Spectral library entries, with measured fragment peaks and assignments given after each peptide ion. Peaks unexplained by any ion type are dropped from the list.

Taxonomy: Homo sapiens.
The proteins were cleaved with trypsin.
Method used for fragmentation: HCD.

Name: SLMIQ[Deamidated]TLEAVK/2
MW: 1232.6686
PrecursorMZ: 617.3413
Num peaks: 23
129.102 42 y1-H2O+
130.086 48 y1-NH3+
147.113 103 y1+
173.129 999 a2+
201.123 709 b2+
215.139 39 int TL
217.137 411 int LM-CO
243.134 56 int IQ[Deamidated]
245.132 119 int LM
246.181 54 y2+
314.169 37 int LEA
317.218 130 y3+
326.171 49 int IQ[Deamidated]T-H2O
332.163 292 b3+
344.182 52 int IQ[Deamidated]T
415.219 50 int TLEA
446.261 120 y4+
559.344 82 y5+
660.393 294 y6+
771.424 109 y7-H2O+
789.435 779 y7+
902.519 609 y8+
1033.560 462 y9+
Probability correct: 99%